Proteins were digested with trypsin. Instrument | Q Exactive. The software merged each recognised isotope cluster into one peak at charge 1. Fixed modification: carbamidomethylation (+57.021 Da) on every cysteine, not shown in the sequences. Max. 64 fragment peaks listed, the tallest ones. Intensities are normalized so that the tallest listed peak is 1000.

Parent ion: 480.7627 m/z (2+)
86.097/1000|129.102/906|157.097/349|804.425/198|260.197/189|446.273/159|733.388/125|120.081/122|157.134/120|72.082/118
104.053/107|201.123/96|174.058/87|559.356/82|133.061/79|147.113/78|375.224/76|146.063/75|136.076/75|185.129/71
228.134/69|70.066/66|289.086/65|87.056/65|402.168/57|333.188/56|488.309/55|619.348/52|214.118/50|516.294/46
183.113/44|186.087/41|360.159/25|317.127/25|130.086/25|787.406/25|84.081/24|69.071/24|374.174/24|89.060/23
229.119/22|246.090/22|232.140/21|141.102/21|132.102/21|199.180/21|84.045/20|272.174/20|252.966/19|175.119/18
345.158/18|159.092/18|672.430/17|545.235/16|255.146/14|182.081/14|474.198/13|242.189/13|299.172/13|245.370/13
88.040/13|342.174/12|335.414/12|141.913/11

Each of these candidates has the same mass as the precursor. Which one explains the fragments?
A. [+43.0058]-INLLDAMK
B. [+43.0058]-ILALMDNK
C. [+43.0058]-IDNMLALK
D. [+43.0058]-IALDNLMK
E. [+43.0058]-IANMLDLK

E
b and y ions that find a matching peak: 3 for A, 3 for B, 4 for C, 5 for D and 10 for E.

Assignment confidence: fairly confident
Ion assignments:
84.081,immonium K-NH3
86.097,immonium L/I
87.056,immonium N
88.040,immonium D
104.053,immonium M
129.102,a1
130.086,y1-NH3
147.113,y1
157.097,b1
186.087,AN internal
201.123,LD-CO internal
228.134,b2
229.119,LD internal
246.090,NM internal
260.197,y2
317.127,ANM internal
342.174,b3
360.159,MLD internal
375.224,y3
474.198,NMLD internal
488.309,y4
619.348,y5
733.388,y6
787.406,y7-NH3
804.425,y7